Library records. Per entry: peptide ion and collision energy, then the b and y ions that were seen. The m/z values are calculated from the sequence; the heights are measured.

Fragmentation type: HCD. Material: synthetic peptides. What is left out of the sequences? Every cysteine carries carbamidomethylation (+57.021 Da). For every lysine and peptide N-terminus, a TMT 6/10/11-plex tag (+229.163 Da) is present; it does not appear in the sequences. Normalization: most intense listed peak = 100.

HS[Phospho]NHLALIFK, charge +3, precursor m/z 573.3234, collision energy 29
367.229	2	b1+
376.276	31	y1+
393.168	43	b4++
449.710	42	b5++
485.229	82	b6++
523.344	100	y2+
541.771	62	b7++
592.871	1	y8++
598.313	13	b8++
636.428	54	y3+
671.847	1	b9++
749.512	39	y4+
785.329	6	b4+
820.549	46	y5+
933.633	5	y6+

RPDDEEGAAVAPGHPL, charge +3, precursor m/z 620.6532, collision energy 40
132.102	4	y1+
229.155	81	y2+
299.679	17	b3++
357.193	20	b4++
366.214	3	y3+
386.271	7	b1+
421.714	4	b5++
486.235	7	b6++
514.746	16	b7++
520.288	6	y5+
550.265	51	b8++
585.783	100	b9++
591.325	1	y6+
598.351	8	b3+
635.317	38	b10++
670.836	20	b11++
713.378	9	b4+
719.362	1	b12++
747.873	3	b13++
842.421	2	b5+
971.463	3	b6+
1028.485	2	b7+
1099.522	5	b8+
1170.559	15	b9+
1269.627	6	b10+
1340.664	5	b11+
1494.739	2	b13+

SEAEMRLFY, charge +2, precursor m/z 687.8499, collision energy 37
182.081	26	y1+
317.202	14	b1+
329.150	17	y2+
446.245	30	b2+
467.237	53	b6++
517.282	33	b3+
523.779	13	b7++
597.313	12	b8++
598.335	23	y4+
646.325	100	b4+
729.375	44	y5+
777.365	20	b5+
858.418	4	y6+
929.455	18	y7+
1046.550	2	b7+
1058.498	10	y8+

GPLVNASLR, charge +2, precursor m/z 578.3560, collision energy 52
175.119	78	y1+
287.192	51	b1+
288.203	11	y2+
375.235	6	y3+
384.244	16	b2+
446.272	7	y4+
497.328	100	b3+
560.315	4	y5+
596.397	41	b4+
659.383	6	y6+
710.440	32	b5+
772.468	3	y7+
781.477	4	b6+
869.520	2	y8+